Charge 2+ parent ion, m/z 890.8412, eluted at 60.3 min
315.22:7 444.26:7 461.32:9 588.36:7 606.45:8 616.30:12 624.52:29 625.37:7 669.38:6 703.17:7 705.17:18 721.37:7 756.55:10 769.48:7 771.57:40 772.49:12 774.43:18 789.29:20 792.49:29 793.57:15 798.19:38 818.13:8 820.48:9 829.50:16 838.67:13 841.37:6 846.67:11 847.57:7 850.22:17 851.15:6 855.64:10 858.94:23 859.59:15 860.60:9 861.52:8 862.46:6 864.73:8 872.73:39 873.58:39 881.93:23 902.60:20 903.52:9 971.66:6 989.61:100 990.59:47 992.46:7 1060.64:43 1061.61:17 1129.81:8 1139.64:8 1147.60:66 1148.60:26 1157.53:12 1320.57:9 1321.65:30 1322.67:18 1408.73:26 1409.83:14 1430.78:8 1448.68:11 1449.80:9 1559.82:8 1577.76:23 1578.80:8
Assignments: 461.32 y4, 624.52 y5 +Y, 771.57 y6 +M(+15.99), 902.60 y7 +M, 989.61 y8 +S, 1060.64 y9 +A, 1147.60 y10 +S, 1321.65 y11 +C(+71.04), 1408.73 y12 +S, 705.17 y12^2, 769.48 y13^2 +E, 798.19 y14^2 +G, 855.64 y15^2 +D, 721.37 b7, 792.49 b8 +A, 1157.53 b11 +SMM(+15.99), 1320.57 b12 +Y, 1448.68 b13 +Q, 1577.76 b14 +E, 315.22 y3-18, 444.26 y4-17, 971.66 y8-18, 846.67 y15-18^2, 616.30 b6-18, 774.43 b8-18, 992.46 b10-18, 1139.64 b11-18, 1430.78 b13-18, 1559.82 b14-18, 881.93 parent-18^2, 625.37 y5+i, 772.49 y6+i, 793.57 b8+i, 903.52 y7+i, 990.59 y8+i, 1061.61 y9+i, 1148.60 y10+i, 1322.67 y11+i, 1409.83 y12+i, 1449.80 b13+i, 1578.80 b14+i
Sequence: ADGESC(+71.04)SASMM(+15.99)YQEGK
Reliability: leaning, 70%
Not ruled out: something unlisted (doubtful, 30%)
Precursor neutral mass: 1779.668 Da

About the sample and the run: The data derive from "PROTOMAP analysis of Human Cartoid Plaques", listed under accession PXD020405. The sample was sourced from Homo sapiens. The study compares the proteome of ruptured (ulcerated) regions of human carotid atherosclerotic plaques with stable plaque tissue from the same specimens, using the PROTOMAP approach. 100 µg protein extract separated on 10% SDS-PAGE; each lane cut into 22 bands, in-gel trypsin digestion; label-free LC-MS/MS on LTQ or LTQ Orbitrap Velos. Recorded for this sample: material: carotid atherosclerotic plaque tissue; clinical group: carotid atherosclerosis; method: SDS-PAGE in-gel tryptic digest, label-free LC-MS/MS; fraction: gel band 9. Proteins were digested with trypsin. The technique used to fragment the peptides was CID. The fragment scans are low resolution (about ±0.5 m/z).